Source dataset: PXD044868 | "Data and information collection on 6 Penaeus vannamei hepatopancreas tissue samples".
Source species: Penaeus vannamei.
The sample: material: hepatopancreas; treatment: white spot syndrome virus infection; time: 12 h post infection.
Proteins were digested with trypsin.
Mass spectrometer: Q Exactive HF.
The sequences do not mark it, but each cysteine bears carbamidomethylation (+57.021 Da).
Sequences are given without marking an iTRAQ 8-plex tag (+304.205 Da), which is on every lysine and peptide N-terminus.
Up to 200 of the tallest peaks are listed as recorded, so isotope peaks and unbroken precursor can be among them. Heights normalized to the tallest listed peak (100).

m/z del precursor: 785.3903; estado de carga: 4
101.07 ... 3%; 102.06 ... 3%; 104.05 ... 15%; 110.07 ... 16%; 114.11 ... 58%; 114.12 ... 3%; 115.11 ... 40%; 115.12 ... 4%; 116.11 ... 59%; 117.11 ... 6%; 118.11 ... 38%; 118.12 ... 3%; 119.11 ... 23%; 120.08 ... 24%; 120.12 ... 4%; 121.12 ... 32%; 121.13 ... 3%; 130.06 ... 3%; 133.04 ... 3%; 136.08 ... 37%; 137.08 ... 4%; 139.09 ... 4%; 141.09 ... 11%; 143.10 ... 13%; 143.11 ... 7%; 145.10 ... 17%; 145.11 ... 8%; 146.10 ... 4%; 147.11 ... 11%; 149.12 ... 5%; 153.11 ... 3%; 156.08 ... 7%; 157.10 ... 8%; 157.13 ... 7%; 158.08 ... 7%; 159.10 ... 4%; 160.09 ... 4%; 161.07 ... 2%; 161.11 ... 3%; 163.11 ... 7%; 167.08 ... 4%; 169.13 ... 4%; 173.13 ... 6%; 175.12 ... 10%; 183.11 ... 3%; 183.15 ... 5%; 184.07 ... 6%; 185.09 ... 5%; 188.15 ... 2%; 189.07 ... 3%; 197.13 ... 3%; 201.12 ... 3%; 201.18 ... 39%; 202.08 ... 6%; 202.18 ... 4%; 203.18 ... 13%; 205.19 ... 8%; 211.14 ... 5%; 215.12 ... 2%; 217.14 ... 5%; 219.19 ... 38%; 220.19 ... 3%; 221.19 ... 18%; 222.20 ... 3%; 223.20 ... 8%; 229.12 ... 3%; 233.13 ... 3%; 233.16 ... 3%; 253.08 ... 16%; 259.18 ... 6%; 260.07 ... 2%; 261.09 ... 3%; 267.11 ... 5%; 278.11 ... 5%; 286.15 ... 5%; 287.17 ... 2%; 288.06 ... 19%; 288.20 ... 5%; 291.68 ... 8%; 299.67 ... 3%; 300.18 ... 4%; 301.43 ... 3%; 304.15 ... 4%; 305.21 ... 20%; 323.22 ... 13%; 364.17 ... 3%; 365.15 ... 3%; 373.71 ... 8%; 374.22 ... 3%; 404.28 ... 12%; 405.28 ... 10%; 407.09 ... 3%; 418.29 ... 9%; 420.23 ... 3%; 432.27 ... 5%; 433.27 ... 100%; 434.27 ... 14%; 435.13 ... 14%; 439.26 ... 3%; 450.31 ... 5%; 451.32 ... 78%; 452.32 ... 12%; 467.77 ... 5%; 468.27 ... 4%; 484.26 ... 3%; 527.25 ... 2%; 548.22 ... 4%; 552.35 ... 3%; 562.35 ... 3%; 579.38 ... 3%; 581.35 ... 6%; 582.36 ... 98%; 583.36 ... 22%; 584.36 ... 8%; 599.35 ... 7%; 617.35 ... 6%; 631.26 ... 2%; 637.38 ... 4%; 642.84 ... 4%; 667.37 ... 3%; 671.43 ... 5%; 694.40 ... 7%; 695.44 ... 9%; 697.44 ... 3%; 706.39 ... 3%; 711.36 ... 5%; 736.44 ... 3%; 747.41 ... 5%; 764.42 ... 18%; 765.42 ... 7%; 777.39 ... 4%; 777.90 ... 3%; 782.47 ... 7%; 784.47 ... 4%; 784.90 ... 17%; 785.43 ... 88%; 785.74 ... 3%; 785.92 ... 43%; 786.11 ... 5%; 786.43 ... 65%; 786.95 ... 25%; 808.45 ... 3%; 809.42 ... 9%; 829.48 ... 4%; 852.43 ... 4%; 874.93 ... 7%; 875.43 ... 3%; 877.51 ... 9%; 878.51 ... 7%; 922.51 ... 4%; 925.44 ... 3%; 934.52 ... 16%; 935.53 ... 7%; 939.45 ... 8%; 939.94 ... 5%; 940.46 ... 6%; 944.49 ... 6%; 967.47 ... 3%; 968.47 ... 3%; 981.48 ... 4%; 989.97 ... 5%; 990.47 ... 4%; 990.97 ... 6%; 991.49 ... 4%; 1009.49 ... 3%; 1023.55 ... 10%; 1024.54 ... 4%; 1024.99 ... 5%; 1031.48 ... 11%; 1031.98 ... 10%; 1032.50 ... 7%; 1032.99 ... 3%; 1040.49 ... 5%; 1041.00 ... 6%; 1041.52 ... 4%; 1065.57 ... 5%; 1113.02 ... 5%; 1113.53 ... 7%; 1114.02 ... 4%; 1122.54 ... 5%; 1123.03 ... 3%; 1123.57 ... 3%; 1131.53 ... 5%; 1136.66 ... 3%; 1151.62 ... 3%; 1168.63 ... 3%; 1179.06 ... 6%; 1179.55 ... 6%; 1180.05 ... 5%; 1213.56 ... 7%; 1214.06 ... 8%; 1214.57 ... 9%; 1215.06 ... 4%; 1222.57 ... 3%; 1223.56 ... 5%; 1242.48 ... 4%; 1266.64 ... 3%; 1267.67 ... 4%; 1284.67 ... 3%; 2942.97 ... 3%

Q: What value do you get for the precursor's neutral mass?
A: 3137.532 Da; that is (m/z − 1.00728) times 4.

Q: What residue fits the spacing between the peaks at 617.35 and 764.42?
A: It works out to 147.07, which fits phenylalanine (F) (residue mass 147.07).

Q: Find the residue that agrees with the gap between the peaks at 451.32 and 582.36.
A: The spacing comes out at 131.04. That corresponds to methionine (M), residue mass 131.04.

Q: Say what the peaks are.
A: 451.32 = y1 +K, 582.36 = y2 +M, 291.68 = y2(2+), 695.44 = y3 +I, 782.47 = y4 +S, 1131.53 = y17(2+), 433.27 = b1 +Q, 617.35 = b3 +PS, 764.42 = b4 +F, 877.51 = b5 +L, 934.52 = b6 +G, 1065.57 = b7 +M, 874.93 = b13(2+), 939.45 = b14(2+) +E, 989.97 = b15(2+) +T, 1040.49 = b16(2+) +T, 1179.06 = b18(2+) +YN, 1222.57 = b19(2+) +S, 1123.03 = y17-17(2+), 599.35 = b3-18, 747.41 = b4-17, 1031.48 = b16-18(2+), 1113.02 = b17-18(2+), 1213.56 = b19-18(2+), 157.10 = internal PS-28, 161.07 = internal GM-28, 167.08 = internal PS-18, 173.13 = internal SI-28, 183.11 = internal SI-18, 184.07 = internal NS-18, 185.09 = internal PS, 189.07 = internal GM, 201.12 = internal SI, 202.08 = internal NS, 261.09 = internal ME, 267.11 = internal HE, 278.11 = internal YN, 365.15 = internal YNS, 101.07 = imm Q, 102.06 = imm E, 104.05 = imm M, 110.07 = imm H, 133.04 = imm C(cam), 136.08 = imm Y, 114.11 = reporter, 114.12 = reporter, 115.11 = reporter, 115.12 = reporter, 116.11 = reporter, 117.11 = reporter, 118.11 = reporter, 118.12 = reporter, 119.11 = reporter, 120.12 = reporter, 121.12 = reporter, 137.08 = imm Y isotope, 434.27 = b1 isotope, 452.32 = y1 isotope, 583.36 = y2 isotope, 765.42 = b4 isotope, 875.43 = b13(2+) isotope, 878.51 = b5 isotope, 935.53 = b6 isotope, 990.47 = b15(2+) isotope, 990.97 = b15(2+) 2nd isotope, 1031.98 = b16-18(2+) isotope, 1041.00 = b16(2+) isotope, 1113.53 = b17-18(2+) isotope, 1114.02 = b17-18(2+) 2nd isotope, 1179.55 = b18(2+) isotope, 1180.05 = b18(2+) 2nd isotope, 1214.06 = b19-18(2+) isotope, 1214.57 = b19-18(2+) 2nd isotope, 1215.06 = b19-18(2+) 3rd isotope

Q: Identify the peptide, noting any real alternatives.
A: QPSFLGMESCGIHETTYNSIMK
Certainty: confident, 99%

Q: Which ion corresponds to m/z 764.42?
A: The signal at m/z 764.42 corresponds to b4, namely the first 4 residues (QPSF), charge 1+.

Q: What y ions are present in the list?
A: y1, y2, y3, y4 and y17.

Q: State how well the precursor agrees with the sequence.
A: Against the calculated m/z of 785.3934, the error is -4.0 ppm.

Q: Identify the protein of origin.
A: Tyrosine decarboxylase (A0A8F6U9R9), residues 667 to 688 (other genes whose proteins hold it: 4).